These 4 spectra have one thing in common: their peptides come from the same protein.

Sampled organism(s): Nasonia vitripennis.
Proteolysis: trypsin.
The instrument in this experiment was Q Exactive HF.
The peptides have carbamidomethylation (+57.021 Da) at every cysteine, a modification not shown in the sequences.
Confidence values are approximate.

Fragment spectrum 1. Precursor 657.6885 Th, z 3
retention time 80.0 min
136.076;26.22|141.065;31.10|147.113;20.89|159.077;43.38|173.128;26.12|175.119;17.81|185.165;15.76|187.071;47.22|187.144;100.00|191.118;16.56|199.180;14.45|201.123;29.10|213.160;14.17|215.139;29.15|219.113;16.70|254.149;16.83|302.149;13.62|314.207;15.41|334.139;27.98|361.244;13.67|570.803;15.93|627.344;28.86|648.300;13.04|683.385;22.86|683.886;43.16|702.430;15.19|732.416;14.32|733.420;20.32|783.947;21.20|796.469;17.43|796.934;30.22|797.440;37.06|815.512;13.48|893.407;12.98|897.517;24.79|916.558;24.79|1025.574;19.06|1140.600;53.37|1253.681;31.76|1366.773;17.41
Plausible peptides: {"GEFATVLLDQTLNHATLK": "99%"}
Annotated peaks: 147.11 -> y1+, 159.08 -> a2+, 173.13 -> internal-TV-CO, 185.17 -> internal-VL-CO, 187.07 -> b2+, 187.14 -> internal-TL-CO, 191.12 -> internal-FA-CO, 201.12 -> internal-TV, 213.16 -> internal-VL, 215.14 -> internal-TL, 219.11 -> internal-FA, 314.21 -> internal-TVL, 334.14 -> b3+, 361.24 -> y3+, 570.80 -> y10++, 627.34 -> y11++, 683.39 -> y6+, 683.89 -> y12++, 733.42 -> y13++, 783.95 -> y14++, 796.47 -> y7+, 897.52 -> y8+, 1025.57 -> y9+, 1140.60 -> y10+, 1253.68 -> y11+, 1366.77 -> y12+

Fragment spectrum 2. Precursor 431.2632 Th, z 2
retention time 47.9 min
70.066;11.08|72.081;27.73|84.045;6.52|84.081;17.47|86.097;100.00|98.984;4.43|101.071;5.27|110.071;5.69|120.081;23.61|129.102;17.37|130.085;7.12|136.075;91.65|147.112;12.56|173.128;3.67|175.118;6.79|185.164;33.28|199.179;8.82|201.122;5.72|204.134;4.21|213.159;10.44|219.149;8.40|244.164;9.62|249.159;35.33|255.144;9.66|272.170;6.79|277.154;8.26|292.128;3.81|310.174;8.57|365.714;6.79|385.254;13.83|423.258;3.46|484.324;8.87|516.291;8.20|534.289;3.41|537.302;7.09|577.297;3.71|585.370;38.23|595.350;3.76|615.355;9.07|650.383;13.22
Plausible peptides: {"LYTVLPR": "99%"}
Annotated peaks: 70.07 -> immonium P, 72.08 -> immonium V, 86.10 -> immonium L/I, 136.08 -> immonium Y, 173.13 -> internal-TV-CO, 175.12 -> y1+, 185.16 -> internal-VL-CO, 201.12 -> internal-TV, 213.16 -> internal-VL, 249.16 -> a2+, 255.14 -> y2-NH3+, 272.17 -> y2+, 277.15 -> b2+, 365.71 -> y6-H2O++, 385.25 -> y3+, 484.32 -> y4+, 585.37 -> y5+

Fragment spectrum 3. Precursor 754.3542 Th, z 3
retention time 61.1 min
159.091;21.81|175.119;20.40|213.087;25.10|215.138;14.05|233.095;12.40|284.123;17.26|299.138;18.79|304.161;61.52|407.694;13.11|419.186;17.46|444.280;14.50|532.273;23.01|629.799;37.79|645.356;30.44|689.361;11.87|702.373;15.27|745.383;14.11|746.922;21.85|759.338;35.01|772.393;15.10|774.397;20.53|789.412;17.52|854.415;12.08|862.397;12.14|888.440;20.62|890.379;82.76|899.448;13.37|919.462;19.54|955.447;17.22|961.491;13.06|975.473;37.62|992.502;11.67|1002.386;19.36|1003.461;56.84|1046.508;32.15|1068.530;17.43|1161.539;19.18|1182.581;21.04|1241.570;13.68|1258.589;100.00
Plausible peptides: {"GSSVHYQMIPDASNELIDER": "99%"}
Annotated peaks: 175.12 -> y1+, 213.09 -> internal-PD, 284.12 -> internal-PDA, 304.16 -> y2+, 419.19 -> y3+, 532.27 -> y4+, 629.80 -> y11++, 645.36 -> y5+, 759.34 -> b7+, 774.40 -> y6+, 888.44 -> y7+, 890.38 -> b8+, 975.47 -> y8+, 1003.46 -> b9+, 1046.51 -> y9+, 1161.54 -> y10+, 1241.57 -> y11-NH3+, 1258.59 -> y11+

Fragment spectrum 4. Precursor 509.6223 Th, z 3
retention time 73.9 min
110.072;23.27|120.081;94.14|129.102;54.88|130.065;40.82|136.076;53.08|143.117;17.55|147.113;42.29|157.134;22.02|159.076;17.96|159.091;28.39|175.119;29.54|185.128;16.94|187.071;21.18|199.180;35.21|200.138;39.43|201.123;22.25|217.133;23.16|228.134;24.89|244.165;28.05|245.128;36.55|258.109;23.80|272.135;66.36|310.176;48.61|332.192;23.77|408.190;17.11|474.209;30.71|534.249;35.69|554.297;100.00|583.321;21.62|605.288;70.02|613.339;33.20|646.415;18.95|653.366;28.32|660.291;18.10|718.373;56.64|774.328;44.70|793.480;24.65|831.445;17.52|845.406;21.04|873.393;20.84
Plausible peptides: {"NLIANGLILASDGQK": "99%"}
Annotated peaks: 129.10 -> y1-H2O+, 147.11 -> y1+, 200.14 -> a2+, 228.13 -> b2+, 332.19 -> y3+, 534.25 -> y5+, 583.32 -> b6+, 605.29 -> y6+, 718.37 -> y7+

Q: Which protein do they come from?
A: Isoleucine--tRNA ligase, cytoplasmic (100119155, A0A7M7GD49).

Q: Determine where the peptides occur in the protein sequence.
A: NLIANGLILASDGQK (587-601), LYTVLPR (716-722), GSSVHYQMIPDASNELIDER (800-819), GEFATVLLDQTLNHATLK (1129-1146).

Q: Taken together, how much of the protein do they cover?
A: Of 1268 residues, they cover 60 (5%).